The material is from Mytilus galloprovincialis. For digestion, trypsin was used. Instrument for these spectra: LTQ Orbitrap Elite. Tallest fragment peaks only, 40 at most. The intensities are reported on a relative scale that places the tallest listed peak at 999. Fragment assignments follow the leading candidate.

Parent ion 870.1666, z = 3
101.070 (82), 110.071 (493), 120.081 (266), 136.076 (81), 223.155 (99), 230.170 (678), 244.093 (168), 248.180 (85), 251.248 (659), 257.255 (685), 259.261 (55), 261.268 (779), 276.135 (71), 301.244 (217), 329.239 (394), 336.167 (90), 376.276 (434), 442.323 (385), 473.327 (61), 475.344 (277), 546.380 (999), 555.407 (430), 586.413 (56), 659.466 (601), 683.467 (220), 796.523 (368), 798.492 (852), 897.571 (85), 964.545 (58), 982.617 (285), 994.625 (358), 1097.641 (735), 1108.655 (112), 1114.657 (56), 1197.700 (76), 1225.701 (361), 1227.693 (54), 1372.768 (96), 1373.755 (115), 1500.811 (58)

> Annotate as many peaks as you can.
y1 +K(+229.16) = 376.276 | y2 +V = 475.344 | y3 +A = 546.380 | y4 +I = 659.466 | y5 +H = 796.523 | y6 +T = 897.571 | y7 +P = 994.625 | b1 +(+229.16)-V = 329.239 | b2 +I = 442.323 | b3 +I = 555.407 | b4 +Q = 683.467 | b5 +D = 798.492 | b7 +AL = 982.617 | b8 +D = 1097.641 | b9 +Q = 1225.701 | b10 +F = 1372.768 | a1 = 301.244 | a9 = 1197.700 | internal QD = 244.093 | internal QF = 276.135 | internal PTH = 336.167 | imm(Q) = 101.070 | imm(H) = 110.071 | imm(F) = 120.081 | intact tag = 230.170

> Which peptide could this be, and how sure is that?
(+229.16)-VIIQDALDQFQNPTHIAVK(+229.16) - almost certain, 99%